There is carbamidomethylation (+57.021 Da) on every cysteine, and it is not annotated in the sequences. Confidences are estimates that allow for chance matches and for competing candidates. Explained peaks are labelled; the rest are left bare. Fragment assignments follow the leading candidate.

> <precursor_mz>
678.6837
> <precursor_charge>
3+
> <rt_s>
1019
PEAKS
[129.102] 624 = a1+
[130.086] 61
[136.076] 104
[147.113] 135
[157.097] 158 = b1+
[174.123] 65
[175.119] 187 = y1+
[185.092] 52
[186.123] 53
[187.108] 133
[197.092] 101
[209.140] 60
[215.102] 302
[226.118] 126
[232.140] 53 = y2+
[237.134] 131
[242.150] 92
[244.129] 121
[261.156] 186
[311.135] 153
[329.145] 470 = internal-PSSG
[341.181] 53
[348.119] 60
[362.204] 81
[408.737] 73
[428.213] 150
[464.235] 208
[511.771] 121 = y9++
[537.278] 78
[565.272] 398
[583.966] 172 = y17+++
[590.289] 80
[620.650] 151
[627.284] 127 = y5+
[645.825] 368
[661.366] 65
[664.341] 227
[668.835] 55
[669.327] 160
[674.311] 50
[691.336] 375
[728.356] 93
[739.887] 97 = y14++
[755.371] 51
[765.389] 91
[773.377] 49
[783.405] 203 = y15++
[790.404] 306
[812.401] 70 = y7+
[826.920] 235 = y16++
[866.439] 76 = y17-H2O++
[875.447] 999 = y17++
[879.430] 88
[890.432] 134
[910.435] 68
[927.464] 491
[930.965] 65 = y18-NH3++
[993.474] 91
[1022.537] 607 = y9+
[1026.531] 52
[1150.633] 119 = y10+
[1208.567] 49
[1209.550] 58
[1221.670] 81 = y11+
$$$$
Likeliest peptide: [+43.0058]-LQPSSGEAAKPLGKHEEGR
ID confidence: 99%
Theoretical neutral mass: 2033.0290 Da
Explained intensity: 42%
From protein: Pro-interleukin-16 (IL16, Q14005)
Organism: Homo sapiens
Observed mass: 2033.029 Da

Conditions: The sample under study is from Homo sapiens. Recorded for this sample: clinical group: histologically normal; time: adult; material: natural killer cells; extract: basic reversed-phase peptide fractionation; method: basic reversed-phase fractionation, LTQ Orbitrap Elite; fraction: 17. The technique used to fragment the peptides was HCD.